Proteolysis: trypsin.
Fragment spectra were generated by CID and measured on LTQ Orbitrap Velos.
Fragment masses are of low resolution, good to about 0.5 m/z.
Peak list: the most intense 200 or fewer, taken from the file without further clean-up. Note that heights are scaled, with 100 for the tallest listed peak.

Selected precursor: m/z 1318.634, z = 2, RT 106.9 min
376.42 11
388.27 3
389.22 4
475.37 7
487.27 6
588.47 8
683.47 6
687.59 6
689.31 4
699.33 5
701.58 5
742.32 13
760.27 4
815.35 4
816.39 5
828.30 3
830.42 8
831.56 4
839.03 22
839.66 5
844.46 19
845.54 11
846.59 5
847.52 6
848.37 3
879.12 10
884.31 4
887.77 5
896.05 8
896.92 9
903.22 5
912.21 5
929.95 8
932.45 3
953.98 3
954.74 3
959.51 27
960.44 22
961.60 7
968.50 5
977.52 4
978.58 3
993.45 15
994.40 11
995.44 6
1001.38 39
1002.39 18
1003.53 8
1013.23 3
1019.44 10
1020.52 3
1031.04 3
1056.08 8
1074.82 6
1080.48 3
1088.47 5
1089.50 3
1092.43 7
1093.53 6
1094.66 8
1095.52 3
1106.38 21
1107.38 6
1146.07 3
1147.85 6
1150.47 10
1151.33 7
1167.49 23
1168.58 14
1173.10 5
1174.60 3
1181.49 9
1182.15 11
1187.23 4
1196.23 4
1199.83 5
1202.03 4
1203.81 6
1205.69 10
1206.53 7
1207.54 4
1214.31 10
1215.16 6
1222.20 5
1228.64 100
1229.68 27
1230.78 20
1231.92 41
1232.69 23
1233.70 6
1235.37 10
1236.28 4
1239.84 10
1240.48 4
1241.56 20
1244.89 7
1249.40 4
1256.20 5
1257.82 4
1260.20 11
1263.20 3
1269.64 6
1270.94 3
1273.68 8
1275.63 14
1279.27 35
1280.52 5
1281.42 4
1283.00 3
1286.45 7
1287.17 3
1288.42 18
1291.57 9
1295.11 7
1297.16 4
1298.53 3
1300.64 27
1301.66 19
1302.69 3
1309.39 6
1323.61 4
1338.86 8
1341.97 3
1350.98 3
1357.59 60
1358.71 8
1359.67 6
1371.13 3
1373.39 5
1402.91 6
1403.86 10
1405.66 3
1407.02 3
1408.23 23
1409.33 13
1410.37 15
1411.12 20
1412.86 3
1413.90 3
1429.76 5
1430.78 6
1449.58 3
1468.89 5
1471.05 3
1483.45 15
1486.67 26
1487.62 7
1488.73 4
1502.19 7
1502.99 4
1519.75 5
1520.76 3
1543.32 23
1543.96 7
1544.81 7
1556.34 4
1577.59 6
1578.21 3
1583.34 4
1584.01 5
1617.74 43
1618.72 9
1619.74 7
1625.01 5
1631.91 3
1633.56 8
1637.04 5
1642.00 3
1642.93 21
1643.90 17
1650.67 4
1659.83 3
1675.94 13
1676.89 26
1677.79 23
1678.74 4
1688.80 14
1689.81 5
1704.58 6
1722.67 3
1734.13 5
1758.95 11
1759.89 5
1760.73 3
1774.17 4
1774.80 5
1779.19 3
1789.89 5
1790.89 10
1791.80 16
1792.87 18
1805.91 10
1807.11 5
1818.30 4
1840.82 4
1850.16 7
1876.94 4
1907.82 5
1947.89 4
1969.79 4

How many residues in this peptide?
It contains 22 residues.

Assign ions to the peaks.
816.39	y5
1228.64	y9
1357.59	y10 +E
1486.67	y11 +E
1617.74	y12 +M
1688.80	y13 +A
1789.89	y14 +T
1947.89	y16 +AS
1167.49	y20^2
1231.92	y21^2 +E
1279.27	b12
1408.23	b13 +E
1001.38	b10-18
1002.39	b10-18 iso1
1229.68	y9 iso1
1358.71	y10 iso1
1409.33	b13 iso1
1487.62	y11 iso1
1618.72	y12 iso1
1689.81	y13 iso1

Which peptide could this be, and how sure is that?
(+42.01)-MEPSDSASTAMEEPDSLEVLVK(+229.16)
P(correct): 99%

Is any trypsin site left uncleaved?
No missed cleavages.

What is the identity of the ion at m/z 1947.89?
The signal at m/z 1947.89 is annotated y16: the last 16 residues (ASTAMEEPDSLEVLVK), charge 1+.

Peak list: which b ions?
b12 and b13.